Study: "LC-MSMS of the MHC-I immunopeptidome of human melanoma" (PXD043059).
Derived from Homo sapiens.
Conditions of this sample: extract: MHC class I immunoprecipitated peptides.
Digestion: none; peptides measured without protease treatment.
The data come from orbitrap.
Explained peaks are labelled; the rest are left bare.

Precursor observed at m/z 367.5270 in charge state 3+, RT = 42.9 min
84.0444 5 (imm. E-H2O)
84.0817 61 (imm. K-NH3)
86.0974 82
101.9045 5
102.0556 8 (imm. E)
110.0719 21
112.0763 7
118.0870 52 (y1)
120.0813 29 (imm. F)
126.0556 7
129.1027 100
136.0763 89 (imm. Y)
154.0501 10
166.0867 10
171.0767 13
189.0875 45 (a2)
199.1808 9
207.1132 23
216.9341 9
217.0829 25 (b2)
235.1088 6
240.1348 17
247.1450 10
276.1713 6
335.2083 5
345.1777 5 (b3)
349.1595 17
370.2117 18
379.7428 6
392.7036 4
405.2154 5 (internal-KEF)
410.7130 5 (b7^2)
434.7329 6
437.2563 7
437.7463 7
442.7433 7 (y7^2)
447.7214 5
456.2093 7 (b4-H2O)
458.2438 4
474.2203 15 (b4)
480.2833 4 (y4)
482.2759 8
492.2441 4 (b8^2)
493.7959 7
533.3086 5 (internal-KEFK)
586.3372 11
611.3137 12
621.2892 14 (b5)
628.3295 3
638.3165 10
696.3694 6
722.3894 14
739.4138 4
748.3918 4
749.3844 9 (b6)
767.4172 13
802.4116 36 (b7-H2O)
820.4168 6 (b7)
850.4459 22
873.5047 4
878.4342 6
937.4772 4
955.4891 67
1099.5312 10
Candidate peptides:
* SEKEFKAYV - 0.99
Modified residues: none | Molecular formula: C51H77N11O16 | Backbone bonds with an ion: 7 of 8 | Protein match: Chromodomain-helicase-DNA-binding protein 4 (CHD4, Q14839) | Position in protein: 1452-1460 | Species: Homo sapiens | Observed mass: 1099.559 Da | Order taken from the database: S1-E2